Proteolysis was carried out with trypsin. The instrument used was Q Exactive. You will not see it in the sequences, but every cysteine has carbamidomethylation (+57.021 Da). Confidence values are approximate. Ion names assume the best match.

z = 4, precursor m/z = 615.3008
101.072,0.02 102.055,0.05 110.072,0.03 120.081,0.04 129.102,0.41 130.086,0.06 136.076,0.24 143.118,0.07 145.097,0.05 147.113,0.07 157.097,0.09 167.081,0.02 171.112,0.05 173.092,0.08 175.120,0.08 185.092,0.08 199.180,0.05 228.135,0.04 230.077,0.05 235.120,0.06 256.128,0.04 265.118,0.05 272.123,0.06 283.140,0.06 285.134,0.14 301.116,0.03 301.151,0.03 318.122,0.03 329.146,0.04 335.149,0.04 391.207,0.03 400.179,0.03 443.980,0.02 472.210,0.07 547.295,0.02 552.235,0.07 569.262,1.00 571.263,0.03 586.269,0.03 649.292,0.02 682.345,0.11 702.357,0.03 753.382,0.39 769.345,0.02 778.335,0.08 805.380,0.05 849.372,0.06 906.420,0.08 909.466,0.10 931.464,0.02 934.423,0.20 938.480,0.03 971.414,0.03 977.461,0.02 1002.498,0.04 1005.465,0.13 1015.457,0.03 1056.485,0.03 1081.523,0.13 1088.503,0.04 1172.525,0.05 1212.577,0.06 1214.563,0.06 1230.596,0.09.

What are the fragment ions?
{"102.055": "imm. E", "110.072": "imm. H", "129.102": "a2", "136.076": "imm. Y", "143.118": "int. AV-CO", "145.097": "int. AT-CO", "157.097": "b2", "171.112": "int. AV", "173.092": "int. AT", "175.120": "y1", "228.135": "int. AVG", "230.077": "int. GDG", "235.120": "int. PH", "272.123": "int. VGD", "285.134": "y4++", "318.122": "y2-NH3", "329.146": "int. VGDG", "335.149": "y2", "391.207": "int. YAR", "472.210": "y3", "547.295": "b5", "552.235": "y4-NH3", "569.262": "y4", "682.345": "y5", "753.382": "y6", "805.380": "b7", "909.466": "y8", "934.423": "b8", "1005.465": "b9", "1081.523": "y10", "1088.503": "b10-H2O"}

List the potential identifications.
GVYAREEEATTAVGDGVAIPHCR (99%)

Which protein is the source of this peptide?
PTS fructose transporter subunit IIC (fruA, A0A0B7GV04, Treponema phagedenis), residues 47 to 69.

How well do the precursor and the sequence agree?
Error +1.4 ppm vs. calculated m/z 615.2999.

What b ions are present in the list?
b2, b5, b7, b8 and b9.